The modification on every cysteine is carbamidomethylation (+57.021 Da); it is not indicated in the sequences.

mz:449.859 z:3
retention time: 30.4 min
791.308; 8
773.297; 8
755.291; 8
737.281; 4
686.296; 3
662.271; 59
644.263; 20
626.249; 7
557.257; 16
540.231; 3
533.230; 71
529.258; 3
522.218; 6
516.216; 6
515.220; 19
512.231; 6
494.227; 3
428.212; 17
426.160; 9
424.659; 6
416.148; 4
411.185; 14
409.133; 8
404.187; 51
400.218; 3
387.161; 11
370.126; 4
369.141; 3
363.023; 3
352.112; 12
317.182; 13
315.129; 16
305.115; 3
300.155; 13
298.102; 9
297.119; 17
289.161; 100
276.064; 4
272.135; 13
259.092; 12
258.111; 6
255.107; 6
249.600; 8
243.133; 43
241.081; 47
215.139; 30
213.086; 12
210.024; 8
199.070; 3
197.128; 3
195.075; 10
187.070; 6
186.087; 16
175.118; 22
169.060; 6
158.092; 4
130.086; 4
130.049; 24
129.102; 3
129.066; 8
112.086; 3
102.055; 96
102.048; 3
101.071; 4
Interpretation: LEGQEEEEDNR
Est. probability: 99%
Other candidates: none
Mods: none
Theoretical neutral mass: 1346.5586 Da
Cleavages seen: 9 of 10
Residues whose order the peaks leave open: L1-E2
Assigned peaks:
791.308; 8 = y6
773.297; 8 = y6-18
755.291; 8 = ?
737.281; 4 = ?
686.296; 3 = b6
662.271; 59 = y5
644.263; 20 = y5-18
626.249; 7 = ?
557.257; 16 = b5
540.231; 3 = b5-17
533.230; 71 = y4
529.258; 3 = a5
522.218; 6 = ?
516.216; 6 = ?
515.220; 19 = y4-18
512.231; 6 = ?
494.227; 3 = ?
428.212; 17 = b4
426.160; 9 = ?
424.659; 6 = ?
416.148; 4 = ?
411.185; 14 = b4-17
409.133; 8 = ?
404.187; 51 = y3
400.218; 3 = a4
387.161; 11 = y3-17
370.126; 4 = ?
369.141; 3 = ?
363.023; 3 = ?
352.112; 12 = ?
317.182; 13 = ?
315.129; 16 = int. EGQ
305.115; 3 = ?
300.155; 13 = b3
298.102; 9 = ?
297.119; 17 = int. EGQ-18
289.161; 100 = y2
276.064; 4 = ?
272.135; 13 = y2-17
259.092; 12 = int. EE
258.111; 6 = y4-18^2
255.107; 6 = ?
249.600; 8 = ?
243.133; 43 = b2
241.081; 47 = int. EE-18
215.139; 30 = a2
213.086; 12 = ?
210.024; 8 = ?
199.070; 3 = ?
197.128; 3 = ?
195.075; 10 = ?
187.070; 6 = int. EG
186.087; 16 = int. GQ
175.118; 22 = y1
169.060; 6 = int. EG-18
158.092; 4 = y1-17
130.086; 4 = ?
130.049; 24 = ?
129.102; 3 = ?
129.066; 8 = ?
112.086; 3 = immonium R-17
102.055; 96 = immonium E
102.048; 3 = ?
101.071; 4 = immonium Q

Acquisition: The origin of the sample is Homo sapiens. Sample details: material: colorectal tissue, microdissected cells (FFPE); clinical group: normal mucosa. enzyme=trypsin. MS/MS fragmentation: HCD.